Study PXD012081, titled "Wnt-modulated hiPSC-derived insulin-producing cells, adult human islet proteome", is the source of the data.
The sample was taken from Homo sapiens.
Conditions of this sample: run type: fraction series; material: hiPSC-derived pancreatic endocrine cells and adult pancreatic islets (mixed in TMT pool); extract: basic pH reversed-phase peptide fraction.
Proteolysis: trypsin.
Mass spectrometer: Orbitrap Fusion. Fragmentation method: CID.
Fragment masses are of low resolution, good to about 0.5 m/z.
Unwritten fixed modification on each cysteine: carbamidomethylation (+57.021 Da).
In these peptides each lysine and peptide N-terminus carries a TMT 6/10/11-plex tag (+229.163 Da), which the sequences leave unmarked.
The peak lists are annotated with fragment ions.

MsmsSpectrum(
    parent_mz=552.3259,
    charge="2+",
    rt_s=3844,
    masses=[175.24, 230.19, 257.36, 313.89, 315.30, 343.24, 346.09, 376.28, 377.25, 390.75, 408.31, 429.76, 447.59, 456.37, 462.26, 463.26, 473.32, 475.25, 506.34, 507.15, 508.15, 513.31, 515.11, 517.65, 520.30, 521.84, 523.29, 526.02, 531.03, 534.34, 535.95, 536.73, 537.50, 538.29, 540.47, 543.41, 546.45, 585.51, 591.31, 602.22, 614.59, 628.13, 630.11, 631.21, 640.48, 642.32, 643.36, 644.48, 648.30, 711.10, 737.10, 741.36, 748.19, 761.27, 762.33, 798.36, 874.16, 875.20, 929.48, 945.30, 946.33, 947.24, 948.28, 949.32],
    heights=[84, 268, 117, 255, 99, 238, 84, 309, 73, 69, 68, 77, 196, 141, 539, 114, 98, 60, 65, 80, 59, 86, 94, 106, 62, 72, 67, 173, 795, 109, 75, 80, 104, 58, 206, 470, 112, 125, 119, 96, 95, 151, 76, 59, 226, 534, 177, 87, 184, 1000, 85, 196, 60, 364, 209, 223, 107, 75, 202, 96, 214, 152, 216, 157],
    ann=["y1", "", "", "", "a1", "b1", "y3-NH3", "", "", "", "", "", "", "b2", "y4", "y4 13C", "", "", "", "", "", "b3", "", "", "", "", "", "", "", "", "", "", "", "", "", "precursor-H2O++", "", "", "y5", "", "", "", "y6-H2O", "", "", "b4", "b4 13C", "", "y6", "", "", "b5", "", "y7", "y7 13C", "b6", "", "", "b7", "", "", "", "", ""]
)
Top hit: ILGEVGMR, confident, 99%
Modifications: only the fixed ones
Chemical formula: C45[13C]4H87N12[15N]O13S
Monoisotopic mass: 1102.6372 Da
Precursor mass error: +0.1 ppm
Species: Homo sapiens